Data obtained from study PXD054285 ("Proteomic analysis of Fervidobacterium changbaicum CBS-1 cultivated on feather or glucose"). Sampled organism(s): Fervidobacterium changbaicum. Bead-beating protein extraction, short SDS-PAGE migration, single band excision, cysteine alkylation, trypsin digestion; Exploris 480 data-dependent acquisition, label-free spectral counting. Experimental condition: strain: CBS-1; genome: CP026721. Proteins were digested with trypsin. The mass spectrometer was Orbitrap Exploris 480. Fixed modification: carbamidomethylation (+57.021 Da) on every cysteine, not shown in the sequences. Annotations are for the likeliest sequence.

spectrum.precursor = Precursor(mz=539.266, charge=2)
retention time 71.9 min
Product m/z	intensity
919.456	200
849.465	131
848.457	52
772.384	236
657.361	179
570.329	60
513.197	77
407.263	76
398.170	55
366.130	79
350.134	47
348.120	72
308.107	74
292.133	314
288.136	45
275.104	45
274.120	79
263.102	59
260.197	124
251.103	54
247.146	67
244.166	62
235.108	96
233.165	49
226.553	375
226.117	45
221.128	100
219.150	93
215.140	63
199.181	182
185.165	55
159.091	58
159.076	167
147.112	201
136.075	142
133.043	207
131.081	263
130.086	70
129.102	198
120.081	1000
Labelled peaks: 147.11: y1+ +K, 260.20: y2+ +I, 407.26: y3+ +F, 570.33: y4+ +Y, 657.36: y5+ +S, 772.38: y6+ +D, 919.46: y7+ +F, 159.08: b2+ +GT, 129.10: y1-H2O+, 130.09: y1-NH3+, 288.14: b3-H2O+, 131.08: a2+, 235.11: internal FD-CO, 251.10: internal SY, 263.10: internal FD, 348.12: internal DSY-H2O, 350.13: internal FDS, 366.13: internal DSY, 398.17: internal SYF, 513.20: internal FDSY, 120.08: immonium F, 136.08: immonium Y
Match: GTFDSYFIK
Posterior probability: 0.99
Modifications: none | Monoisotopic mass: 1076.5179 Da | Share of listed intensity explained: 63% | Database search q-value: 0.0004 | Source protein: M42 family peptidase (CBS1_07220, A0AAE5XCM4) | Position in protein: 149-157 | Protein's organism: Fervidobacterium changbaicum | Precursor neutral mass: 1076.517 Da | Termini: one end was not made by the enzyme | Stretches of unproven order: G1-T2